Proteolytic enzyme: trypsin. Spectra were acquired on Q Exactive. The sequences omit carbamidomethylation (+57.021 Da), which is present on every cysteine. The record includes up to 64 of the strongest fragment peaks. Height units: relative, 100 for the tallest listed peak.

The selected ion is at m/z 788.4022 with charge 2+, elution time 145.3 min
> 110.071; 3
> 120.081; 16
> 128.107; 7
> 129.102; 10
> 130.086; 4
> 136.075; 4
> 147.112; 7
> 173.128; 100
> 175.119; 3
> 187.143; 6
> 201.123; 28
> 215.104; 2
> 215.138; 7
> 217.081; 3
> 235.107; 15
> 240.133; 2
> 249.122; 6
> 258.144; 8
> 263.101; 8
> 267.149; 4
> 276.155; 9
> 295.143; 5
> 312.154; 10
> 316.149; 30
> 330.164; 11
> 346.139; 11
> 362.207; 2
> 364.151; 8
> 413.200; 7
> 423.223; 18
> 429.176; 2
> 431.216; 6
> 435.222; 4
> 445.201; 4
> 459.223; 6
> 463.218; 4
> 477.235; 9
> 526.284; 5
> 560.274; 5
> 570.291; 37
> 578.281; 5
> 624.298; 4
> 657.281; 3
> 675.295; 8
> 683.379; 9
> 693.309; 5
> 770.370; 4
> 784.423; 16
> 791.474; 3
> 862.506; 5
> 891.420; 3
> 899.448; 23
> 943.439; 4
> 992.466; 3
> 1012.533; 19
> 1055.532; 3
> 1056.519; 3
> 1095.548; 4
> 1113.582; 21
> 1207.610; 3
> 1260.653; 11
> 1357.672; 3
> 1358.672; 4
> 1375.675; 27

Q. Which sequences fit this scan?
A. TVDFTIDTIFFEK (very strong, 99%)

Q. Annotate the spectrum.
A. a2 = 173.128, y4 = 570.291, b3 = 316.149, b2 = 201.123, y11 = 1375.675, y7 = 899.448, y9 = 1113.582, y8 = 1012.533, y3 = 423.223, imm F = 120.081, y6 = 784.423, internal DF-28 = 235.107, internal DFT-18 = 346.139, y10 = 1260.653, internal TID = 330.164, internal TID-18 = 312.154, y1-18 = 129.102, internal DFTI = 477.235, y5 = 683.379, y2 = 276.155, internal DFT = 364.151, internal DF = 263.101, y2-18 = 258.144, y1 = 147.112, internal TI = 215.138, internal TI-28 = 187.143, internal FT = 249.122, internal TIDT = 431.216, internal FF = 295.143, internal FF-28 = 267.149, a4 = 435.222, y1-17 = 130.086, y11-18 iso1 = 1358.672, b4 = 463.218, internal DT = 217.081, y11-18 = 1357.672, internal VD = 215.104, internal FTI = 362.207